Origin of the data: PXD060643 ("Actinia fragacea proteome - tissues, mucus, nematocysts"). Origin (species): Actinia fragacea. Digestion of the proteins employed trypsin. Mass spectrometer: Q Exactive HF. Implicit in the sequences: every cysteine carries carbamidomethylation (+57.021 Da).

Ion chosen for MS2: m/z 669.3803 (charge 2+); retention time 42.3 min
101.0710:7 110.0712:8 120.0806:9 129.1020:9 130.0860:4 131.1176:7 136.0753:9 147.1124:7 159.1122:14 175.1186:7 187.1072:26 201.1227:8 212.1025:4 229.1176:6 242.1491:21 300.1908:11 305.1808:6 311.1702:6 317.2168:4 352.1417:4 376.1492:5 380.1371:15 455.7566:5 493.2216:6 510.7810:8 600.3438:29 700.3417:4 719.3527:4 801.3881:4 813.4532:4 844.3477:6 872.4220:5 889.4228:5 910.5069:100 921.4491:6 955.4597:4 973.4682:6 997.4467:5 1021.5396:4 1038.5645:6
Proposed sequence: SVLQPNVPTAVGR
Confidence: 99%
Precursor mass error: -0.2 ppm
Cleavages seen: 6 of 12
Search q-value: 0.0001
Protein: cGMP-dependent protein kinase (LOC116289897, A0A6P8H8D0)
Position in protein: 85-97
Neutral mass: 1336.746 Da
Residues the ladder does not order: S1-V2, N6-V7, P8-G12
Fragment assignments: 175.1186 -> y1 | 600.3438 -> y6 | 813.4532 -> y8 | 910.5069 -> y9 | 455.7566 -> y9++ | 1038.5645 -> y10 | 187.1072 -> b2 | 300.1908 -> b3 | 1021.5396 -> y10-NH3 | 510.7810 -> y10-H2O++ | 159.1122 -> a2 | 212.1025 -> int(PN) | 242.1491 -> int(LQ) | 311.1702 -> int(PNV) | 101.0710 -> immonium Q